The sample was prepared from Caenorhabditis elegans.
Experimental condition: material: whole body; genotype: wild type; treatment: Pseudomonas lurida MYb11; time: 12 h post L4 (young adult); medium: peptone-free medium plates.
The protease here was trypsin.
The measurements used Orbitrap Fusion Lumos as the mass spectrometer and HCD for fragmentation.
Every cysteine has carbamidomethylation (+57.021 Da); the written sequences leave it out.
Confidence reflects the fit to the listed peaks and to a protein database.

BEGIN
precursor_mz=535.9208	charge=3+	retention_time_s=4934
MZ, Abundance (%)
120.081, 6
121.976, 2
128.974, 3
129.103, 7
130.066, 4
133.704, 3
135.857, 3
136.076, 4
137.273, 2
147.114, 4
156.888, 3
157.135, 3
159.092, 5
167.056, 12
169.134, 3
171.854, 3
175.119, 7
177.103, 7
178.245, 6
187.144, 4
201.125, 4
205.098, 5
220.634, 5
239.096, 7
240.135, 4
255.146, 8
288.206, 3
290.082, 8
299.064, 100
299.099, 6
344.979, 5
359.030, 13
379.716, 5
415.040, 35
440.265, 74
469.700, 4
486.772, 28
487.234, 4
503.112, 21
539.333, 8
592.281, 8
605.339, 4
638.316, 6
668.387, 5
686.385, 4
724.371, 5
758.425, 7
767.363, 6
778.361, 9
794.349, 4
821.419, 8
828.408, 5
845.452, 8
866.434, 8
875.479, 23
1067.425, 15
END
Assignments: y1 +R 175.119; y4 +PAP 440.265; y4^2+ 220.634; y5 +V 539.333; y6 +E 668.387; y7 +C 828.408; b5 592.281; b6 +W 778.361; b7^2+ +C 469.700; b8 +E 1067.425; y2-NH3 255.146; imm(Y) 136.076; imm(W) 159.092
Proposed sequence: KAYNDWCEVPAPR
Chance of being right: 99%
Calculated mass: 1604.7406 Da; Precursor error: +0.0 ppm; Explained intensity: 28%; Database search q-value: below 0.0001; Species: Caenorhabditis elegans; Order taken from the database: K1-D5, P10-P12